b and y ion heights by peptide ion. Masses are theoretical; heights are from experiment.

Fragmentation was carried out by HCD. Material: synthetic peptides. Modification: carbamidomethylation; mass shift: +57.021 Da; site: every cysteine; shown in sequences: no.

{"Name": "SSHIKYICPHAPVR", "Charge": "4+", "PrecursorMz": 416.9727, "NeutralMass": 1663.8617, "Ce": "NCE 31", "productMz": [175.071, 175.119, 186.124, 221.642, 274.187, 277.158, 290.172, 312.130, 338.698, 358.690, 371.240, 408.538, 414.225, 415.232, 418.713, 425.214, 442.277, 475.255, 495.247, 497.606, 526.617, 543.774, 553.309, 556.787, 579.336, 612.303, 620.835, 676.389, 677.377, 716.373, 829.457, 836.420, 949.504, 989.487, 1112.567], "rel_int": [100, 310, 250, 50, 110, 60, 230, 330, 240, 40, 999, 70, 30, 10, 210, 110, 450, 90, 10, 160, 130, 10, 30, 160, 150, 60, 170, 480, 230, 40, 10, 150, 40, 30, 30], "ann": ["b2", "y1", "y3++", "y4++", "y2", "b5++", "y5++", "b3", "y6++", "b6++", "y3", "b10+++", "y10+++", "b7++", "y7++", "b4", "y4", "y8++", "b8++", "y12+++", "y13+++", "b9++", "b5", "y9++", "y5", "b10++", "y10++", "y6", "y11++", "b6", "b7", "y7", "y8", "b8", "y9"]}

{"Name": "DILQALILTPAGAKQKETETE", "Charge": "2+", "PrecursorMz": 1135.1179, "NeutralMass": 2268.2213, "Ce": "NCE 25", "productMz": [229.118, 249.108, 342.202, 470.261, 541.298, 608.241, 654.382, 736.336, 767.466, 808.430, 831.501, 864.395, 864.973, 880.550, 896.022, 900.491, 946.546, 964.520, 981.598, 992.490, 1011.068, 1021.062, 1061.591, 1063.527, 1077.604, 1120.548, 1149.688, 1191.585, 1288.638, 1389.686, 1502.770], "rel_int": [90, 40, 110, 150, 729, 70, 999, 90, 969, 90, 40, 70, 100, 559, 400, 100, 190, 200, 599, 100, 749, 160, 320, 30, 160, 110, 20, 30, 859, 310, 90], "ann": ["b2", "y2", "b3", "b4", "b5", "y5", "b6", "y6", "b7", "y15++", "b16++", "y7", "y16++", "b8", "b17++", "y17++", "b18++", "y18++", "b9", "y8", "b19++", "y19++", "b20++", "y9", "y20++", "y10", "b11", "y11", "y12", "y13", "y14"]}

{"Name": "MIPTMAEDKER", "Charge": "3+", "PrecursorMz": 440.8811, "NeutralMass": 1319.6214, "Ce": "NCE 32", "productMz": [175.119, 216.632, 245.132, 274.145, 304.162, 338.667, 374.185, 432.257, 439.705, 490.229, 538.756, 547.283, 595.298, 676.326, 747.363, 878.404, 979.451], "rel_int": [360, 30, 260, 130, 130, 20, 210, 500, 340, 539, 789, 320, 20, 430, 969, 999, 779], "ann": ["y1", "y3++", "b2", "y4++", "y2", "y5++", "y6++", "y3", "y7++", "y8++", "y9++", "y4", "y10++", "y5", "y6", "y7", "y8"]}

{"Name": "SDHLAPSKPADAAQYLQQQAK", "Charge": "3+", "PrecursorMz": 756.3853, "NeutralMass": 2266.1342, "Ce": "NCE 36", "productMz": [147.113, 218.150, 340.125, 346.208, 453.209, 474.267, 502.762, 524.246, 560.275, 602.326, 631.312, 695.341, 708.331, 715.410, 776.873, 836.426, 872.455, 878.473, 907.973, 1006.532, 1077.569, 1148.606, 1261.617, 1263.633, 1334.670, 1431.723], "rel_int": [150, 100, 999, 70, 480, 110, 20, 460, 20, 150, 50, 70, 40, 210, 30, 30, 30, 210, 20, 70, 90, 60, 30, 50, 30, 130], "ann": ["y1", "y2", "b3", "y3", "b4", "y4", "b10++", "b5", "b11++", "y5", "b13++", "b14++", "b7", "y6", "b15++", "b8", "y16++", "y7", "y17++", "y8", "y9", "y10", "b13", "y11", "y12", "y13"]}